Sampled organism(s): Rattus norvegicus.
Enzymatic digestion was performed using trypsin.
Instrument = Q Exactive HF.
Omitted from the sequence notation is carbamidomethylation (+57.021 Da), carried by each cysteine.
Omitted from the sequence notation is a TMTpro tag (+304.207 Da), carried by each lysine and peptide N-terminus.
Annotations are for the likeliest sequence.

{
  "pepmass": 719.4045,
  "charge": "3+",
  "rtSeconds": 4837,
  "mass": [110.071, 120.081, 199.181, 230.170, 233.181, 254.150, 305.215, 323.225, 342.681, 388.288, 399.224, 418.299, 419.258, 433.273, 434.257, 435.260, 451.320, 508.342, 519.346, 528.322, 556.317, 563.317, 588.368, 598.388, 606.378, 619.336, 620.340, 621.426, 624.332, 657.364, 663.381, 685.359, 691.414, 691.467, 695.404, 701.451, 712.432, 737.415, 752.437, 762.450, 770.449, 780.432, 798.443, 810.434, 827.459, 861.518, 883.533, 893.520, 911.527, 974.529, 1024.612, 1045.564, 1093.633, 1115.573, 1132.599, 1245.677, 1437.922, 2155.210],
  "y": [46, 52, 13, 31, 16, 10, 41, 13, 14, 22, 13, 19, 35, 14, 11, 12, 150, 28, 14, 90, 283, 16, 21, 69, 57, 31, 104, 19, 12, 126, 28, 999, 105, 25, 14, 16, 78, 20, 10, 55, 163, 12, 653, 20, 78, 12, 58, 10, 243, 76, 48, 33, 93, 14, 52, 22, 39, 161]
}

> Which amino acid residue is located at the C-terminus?
Lysine (K).

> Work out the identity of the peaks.
- 451.320: y1 +K
- 598.388: y2 +F
- 712.432: y3 +N
- 827.459: y4 +D
- 974.529: y5 +F
- 1045.564: y6 +A
- 1132.599: y7 +S
- 1245.677: y8 +L
- 419.258: b2 +GG
- 556.317: b3 +H
- 685.359: b4 +E
- 798.443: b5 +I
- 911.527: b6 +I
- 1024.612: b7 +L
- 695.404: y3-NH3
- 810.434: y4-NH3
- 1115.573: y7-NH3
- 780.432: b5-H2O
- 893.520: b6-H2O
- 1093.633: b8-H2O
- 528.322: a3
- 657.364: a4
- 770.449: a5
- 883.533: a6
- 110.071: imm(H)
- 120.081: imm(F)
- 305.215: tag ion

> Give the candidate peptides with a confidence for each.
GGHEIILSAFDNFK
Confidence: almost certain

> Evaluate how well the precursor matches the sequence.
Calc. m/z 719.4047, error -0.3 ppm.